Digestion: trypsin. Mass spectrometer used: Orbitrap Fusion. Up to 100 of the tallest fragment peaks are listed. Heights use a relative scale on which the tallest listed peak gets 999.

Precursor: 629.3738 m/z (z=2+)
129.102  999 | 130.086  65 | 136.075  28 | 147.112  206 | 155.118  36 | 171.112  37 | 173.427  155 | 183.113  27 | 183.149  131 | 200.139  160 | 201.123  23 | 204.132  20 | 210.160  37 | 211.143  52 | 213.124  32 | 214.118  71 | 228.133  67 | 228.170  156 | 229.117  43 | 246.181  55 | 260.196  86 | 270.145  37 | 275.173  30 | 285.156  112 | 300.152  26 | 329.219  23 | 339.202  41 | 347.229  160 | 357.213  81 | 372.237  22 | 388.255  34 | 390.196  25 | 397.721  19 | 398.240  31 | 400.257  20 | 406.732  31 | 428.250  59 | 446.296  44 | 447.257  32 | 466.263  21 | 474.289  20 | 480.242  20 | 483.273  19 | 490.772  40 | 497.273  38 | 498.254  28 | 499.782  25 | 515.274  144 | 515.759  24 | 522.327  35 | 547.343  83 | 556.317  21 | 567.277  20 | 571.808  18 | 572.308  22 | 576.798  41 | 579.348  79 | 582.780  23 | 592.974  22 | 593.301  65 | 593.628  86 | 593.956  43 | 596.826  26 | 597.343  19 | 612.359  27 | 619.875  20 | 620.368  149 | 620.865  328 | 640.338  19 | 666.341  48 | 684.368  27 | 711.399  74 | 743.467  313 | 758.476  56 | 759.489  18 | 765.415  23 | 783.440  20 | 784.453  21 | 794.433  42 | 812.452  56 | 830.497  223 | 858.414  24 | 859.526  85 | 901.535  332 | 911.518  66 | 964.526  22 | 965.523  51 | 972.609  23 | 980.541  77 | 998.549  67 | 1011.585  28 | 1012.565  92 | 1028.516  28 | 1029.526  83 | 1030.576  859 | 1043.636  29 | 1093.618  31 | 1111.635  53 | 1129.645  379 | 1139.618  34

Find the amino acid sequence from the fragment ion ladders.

Precursor (2+) at m/z 629.3738: neutral mass 1256.733 Da.

With water plus a proton (19.018) as the starting point, the y ladder from the C-terminus reads:
y1 147.112: +128.094 = K
y2 260.196: +113.084 = L/I
y3 347.229: +87.033 = S
y4 446.296: +99.067 = V
y5 547.343: +101.047 = T
y7 743.467: +196.124 = maybe P + V; order not shown
y8 830.497: +87.030 = S
y9 901.535: +71.038 = A
y10 1030.576: +129.041 = E
y11 1129.645: +99.069 = V
Remainder from the last y ion to MH+: 128.10 = K

Series: b; read from: N-terminus; start: a proton (1.007):
b2 228.170: +227.163 = maybe K + V; order not shown
b3 357.213: +129.043 = E
b4 428.250: +71.037 = A
b? 711.399: +283.149 = maybe P + W; order not shown
b? 812.452: +101.053 = T
b? 911.518: +99.066 = V
b? 998.549: +87.031 = S
b? 1111.635: +113.086 = L/I
Taking water and the last b ion from MH+ leaves 128.09 = K

From these steps alone: KVEAS[196.124]TVSLK. L stands for leucine or isoleucine, which have the same mass.

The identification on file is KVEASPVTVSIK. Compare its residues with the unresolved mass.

PV accounts for the 196.124 gap (calc. 196.121).
Its calculated mass is 1256.734 Da, and the precursor gives 1256.733.

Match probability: 99%
Ion assignments: 129.10 y(1)-H2O; 130.09 y(1)-NH3; 147.11 y(1); 183.11 internal VT-H2O; 201.12 internal VT; 210.16 b(2)-H2O; 211.14 b(2)-NH3; 228.17 b(2); 229.12 internal VE; 260.20 y(2); 300.15 internal VEA; 329.22 a(3); 339.20 b(3)-H2O; 347.23 y(3); 357.21 b(3); 372.24 y(7)²⁺; 397.72 b(8)-H2O²⁺; 400.26 a(4); 406.73 b(8)²⁺; 428.25 b(4); 446.30 y(4); 447.26 b(9)-H2O²⁺; 490.77 b(10)-H2O²⁺; 497.27 b(5)-H2O; 498.25 b(5)-NH3; 499.78 b(10)²⁺; 547.34 y(5); 556.32 b(11)²⁺; 620.37 prec-H2O²⁺; 620.87 prec-NH3²⁺; 711.40 b(7); 743.47 y(7); 784.45 a(8); 794.43 b(8)-H2O; 812.45 b(8); 830.50 y(8); 901.54 y(9); 911.52 b(9); 980.54 b(10)-H2O; 998.55 b(10); 1012.57 y(10)-H2O; 1030.58 y(10); 1093.62 b(11)-H2O; 1111.64 b(11); 1129.65 y(11)
Apparently also in the isolation window: NIGIM(ox)AHIDAGK (2+, m/z 628.33): 204.13 y(2); 228.13 b(2); 275.17 y(3); 285.16 b(3); 390.20 y(4); 398.24 b(4); 640.34 y(6); 858.41 y(8); 1028.52 y(10)